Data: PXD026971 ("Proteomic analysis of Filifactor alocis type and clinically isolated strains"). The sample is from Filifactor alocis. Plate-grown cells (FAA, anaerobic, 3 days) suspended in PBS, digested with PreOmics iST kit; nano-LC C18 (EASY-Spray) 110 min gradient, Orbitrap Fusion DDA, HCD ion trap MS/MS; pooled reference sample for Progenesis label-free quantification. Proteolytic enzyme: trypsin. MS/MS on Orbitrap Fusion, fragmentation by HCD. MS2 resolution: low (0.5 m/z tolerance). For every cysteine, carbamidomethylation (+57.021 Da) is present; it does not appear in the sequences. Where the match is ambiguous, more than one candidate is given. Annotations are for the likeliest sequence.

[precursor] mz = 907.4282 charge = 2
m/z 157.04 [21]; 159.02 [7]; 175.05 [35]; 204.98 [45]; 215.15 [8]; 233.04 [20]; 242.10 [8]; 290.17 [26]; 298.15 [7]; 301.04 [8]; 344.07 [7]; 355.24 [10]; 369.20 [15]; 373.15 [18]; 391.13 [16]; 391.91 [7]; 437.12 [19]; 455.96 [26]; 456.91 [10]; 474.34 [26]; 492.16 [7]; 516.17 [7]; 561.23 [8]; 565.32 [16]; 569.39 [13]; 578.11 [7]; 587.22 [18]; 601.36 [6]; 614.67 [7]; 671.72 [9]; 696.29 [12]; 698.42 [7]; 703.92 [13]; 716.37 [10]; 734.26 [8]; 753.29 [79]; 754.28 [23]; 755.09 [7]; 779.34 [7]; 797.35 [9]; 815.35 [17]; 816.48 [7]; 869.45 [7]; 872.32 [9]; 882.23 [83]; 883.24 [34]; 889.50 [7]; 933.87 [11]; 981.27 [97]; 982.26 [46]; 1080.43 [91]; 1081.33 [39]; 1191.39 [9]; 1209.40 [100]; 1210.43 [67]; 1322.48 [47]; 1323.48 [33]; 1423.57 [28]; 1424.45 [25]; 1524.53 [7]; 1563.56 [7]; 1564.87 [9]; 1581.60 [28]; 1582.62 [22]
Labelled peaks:
y1 +R	175.05
y3 +FD	437.12
y4 +Q	565.32
y5 +M	696.29
y6 +G	753.29
y7 +E	882.23
y8 +V	981.27
y9 +V	1080.43
y10 +E	1209.40
y11 +L	1322.48
y12 +T	1423.57
y14 +GT	1581.60
b2 +TM	233.04
b4 +GT	391.13
b5 +T	492.16
b7 +LE	734.26
y1-H2O	157.04
y10-H2O	1191.39
y14-H2O	1563.56
b2-H2O	215.15
b4-H2O	373.15
b6-H2O	587.22
b7-H2O	716.37
b8-H2O	815.35
a2	204.98
y2 or b3	290.17
y6 isotope	754.28
b8-H2O isotope	816.48
y7 isotope	883.24
y8 isotope	982.26
y9 isotope	1081.33
y10 isotope	1210.43
y11 isotope	1323.48
y12 isotope	1424.45
y14 isotope	1582.62
Rank 1: TMGTTLEVVEGMQFDR
Est. probability: 99%
Elemental formula: C76H124N20O27S2; Calculated mass: 1812.8386 Da; Matched intensity: 81%; Species: Filifactor alocis; Measured neutral mass: 1812.842 Da